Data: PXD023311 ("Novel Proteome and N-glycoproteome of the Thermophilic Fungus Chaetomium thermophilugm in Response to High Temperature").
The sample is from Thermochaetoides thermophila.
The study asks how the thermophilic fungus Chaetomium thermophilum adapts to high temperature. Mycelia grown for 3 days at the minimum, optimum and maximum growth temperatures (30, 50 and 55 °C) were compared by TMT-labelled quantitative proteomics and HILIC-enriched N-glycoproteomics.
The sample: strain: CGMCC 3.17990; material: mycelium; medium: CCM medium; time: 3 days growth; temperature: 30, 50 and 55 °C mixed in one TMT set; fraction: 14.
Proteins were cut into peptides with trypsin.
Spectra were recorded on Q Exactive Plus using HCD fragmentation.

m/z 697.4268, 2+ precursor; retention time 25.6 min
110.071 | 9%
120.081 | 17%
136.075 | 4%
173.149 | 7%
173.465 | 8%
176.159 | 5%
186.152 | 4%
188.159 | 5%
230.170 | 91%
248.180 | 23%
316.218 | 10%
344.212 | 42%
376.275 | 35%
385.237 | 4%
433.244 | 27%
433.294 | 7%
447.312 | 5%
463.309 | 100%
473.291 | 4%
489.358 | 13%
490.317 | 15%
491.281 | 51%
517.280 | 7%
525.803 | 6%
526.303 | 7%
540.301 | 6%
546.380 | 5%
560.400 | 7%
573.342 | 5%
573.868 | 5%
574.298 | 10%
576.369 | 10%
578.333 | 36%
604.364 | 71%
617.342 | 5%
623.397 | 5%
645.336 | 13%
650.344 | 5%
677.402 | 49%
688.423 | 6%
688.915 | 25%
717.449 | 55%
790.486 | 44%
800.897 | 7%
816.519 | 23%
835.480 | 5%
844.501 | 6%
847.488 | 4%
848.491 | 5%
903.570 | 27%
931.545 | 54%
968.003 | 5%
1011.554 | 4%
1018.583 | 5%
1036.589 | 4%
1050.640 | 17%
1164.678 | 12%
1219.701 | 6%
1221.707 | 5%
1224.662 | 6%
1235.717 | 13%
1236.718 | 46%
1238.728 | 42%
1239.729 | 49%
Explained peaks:
  120.081 F immonium
  230.170 tag ion
  316.218 a1
  344.212 b1
  376.275 y1
  463.309 y2
  491.281 b2
  576.369 a3
  578.333 y3
  604.364 b3
  677.402 y4
  688.423 prec-H2O^2
  688.915 prec-NH3^2
  717.449 b4
  790.486 y5
  816.519 b5
  903.570 y6
  931.545 b6
  1018.583 b7
  1050.640 y7
Peptide call: (tmt)-NFLIVDSK(tmt), probability 0.99
Modified residues: a TMT 6/10/11-plex tag on the N-terminus and a TMT 6/10/11-plex tag on K8 | Elemental formula: C59[13C]8H110N12[15N]2O17 | Matched intensity: 63% | Bonds covered: 7 of 7 | Taxon: Chaetomium thermophilum | Residues the ladder does not order: none